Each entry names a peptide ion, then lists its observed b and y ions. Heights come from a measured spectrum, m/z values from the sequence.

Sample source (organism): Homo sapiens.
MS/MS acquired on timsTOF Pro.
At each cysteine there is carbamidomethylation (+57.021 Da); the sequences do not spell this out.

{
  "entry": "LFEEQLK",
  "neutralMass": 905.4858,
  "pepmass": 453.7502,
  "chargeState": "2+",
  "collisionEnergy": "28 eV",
  "MZ": [260.1969,261.1598,388.2554,517.2980,646.3406,647.3035,793.4091],
  "y": [32,71,58,46,72,100,35],
  "annotation": ["y2","b2","y3","y4","y5","b5","y6"]
}

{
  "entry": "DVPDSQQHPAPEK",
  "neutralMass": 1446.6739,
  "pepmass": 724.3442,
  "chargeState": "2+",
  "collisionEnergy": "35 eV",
  "MZ": [373.2082,444.2453,541.2980,934.4741,1021.5062,1233.5858],
  "y": [64,78,100,62,15,62],
  "annotation": ["y3","y4","y5","y8","y9","y11"]
}

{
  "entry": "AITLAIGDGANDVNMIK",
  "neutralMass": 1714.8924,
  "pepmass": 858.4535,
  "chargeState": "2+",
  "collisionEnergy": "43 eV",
  "MZ": [260.1969,286.1761,391.2374,399.2602,470.2973,505.2803,583.3813,604.3487,640.4028,719.3756,755.4298,833.4186,904.4557,961.4771,1076.5040,1133.5255,1246.6096,1317.6467],
  "y": [53,44,33,53,100,37,27,70,31,31,36,59,27,26,43,41,36,99],
  "annotation": ["y2","b3","y3","b4","b5","y4","b6","y5","b7","y6","b8","y7","y8","y9","y10","y11","y12","y13"]
}

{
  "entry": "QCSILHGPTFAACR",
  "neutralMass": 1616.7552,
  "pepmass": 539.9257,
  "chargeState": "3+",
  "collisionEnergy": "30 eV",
  "MZ": [477.2238,489.2126,565.2822,602.2966,665.3403,722.3290,725.3399,822.3927,879.4141,1016.4731],
  "y": [81,67,78,16,63,36,61,73,100,62],
  "annotation": ["y4","b4","y10++","b5","y12++","b13++","y6","y7","y8","y9"]
}